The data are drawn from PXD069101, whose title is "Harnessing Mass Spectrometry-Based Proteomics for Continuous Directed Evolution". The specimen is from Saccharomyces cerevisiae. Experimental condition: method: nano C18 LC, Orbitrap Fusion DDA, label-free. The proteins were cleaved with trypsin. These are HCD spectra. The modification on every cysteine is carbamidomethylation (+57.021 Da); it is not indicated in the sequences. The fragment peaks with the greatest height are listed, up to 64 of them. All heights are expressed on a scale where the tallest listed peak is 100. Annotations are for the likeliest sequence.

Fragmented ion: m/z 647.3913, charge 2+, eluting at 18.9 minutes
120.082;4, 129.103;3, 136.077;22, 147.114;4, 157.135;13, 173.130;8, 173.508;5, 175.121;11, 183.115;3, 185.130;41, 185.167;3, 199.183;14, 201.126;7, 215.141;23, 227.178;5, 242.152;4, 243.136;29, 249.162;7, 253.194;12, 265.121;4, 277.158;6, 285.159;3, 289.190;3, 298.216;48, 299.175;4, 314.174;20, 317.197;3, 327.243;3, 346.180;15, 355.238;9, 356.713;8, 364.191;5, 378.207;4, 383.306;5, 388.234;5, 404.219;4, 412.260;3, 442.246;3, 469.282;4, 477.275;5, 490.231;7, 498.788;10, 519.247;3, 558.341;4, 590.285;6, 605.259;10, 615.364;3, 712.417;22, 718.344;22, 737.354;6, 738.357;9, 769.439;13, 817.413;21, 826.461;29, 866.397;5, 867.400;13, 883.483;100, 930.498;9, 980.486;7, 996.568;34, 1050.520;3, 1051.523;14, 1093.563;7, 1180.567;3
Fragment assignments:
y1 +R 175.121
y3 +AA 317.197
y4 +A 388.234
y6 +GL 558.341
y7 +G 615.364
y8 +P 712.417
y8(2+) 356.713
y9 +G 769.439
y10 +G 826.461
y11 +G 883.483
y11(2+) 442.246
y12 +I 996.568
y12(2+) 498.788
b2 +LA 185.130
b3 +I 298.216
a2 157.135
int(II-CO) 199.183
int(II) 227.178
int(GLA) 242.152
int(IGGG) 285.159
int(GGLA) 299.175
int(AIIG) 355.238
Peptide call: LAIIGGGPGGLAAAR
Confidence in the match: almost certain, 99%
Other candidates: none close
Molecular formula: C57H100N18O16 | Error: +8.9 ppm | Explained intensity: 52% | Backbone bonds with an ion: 11 of 14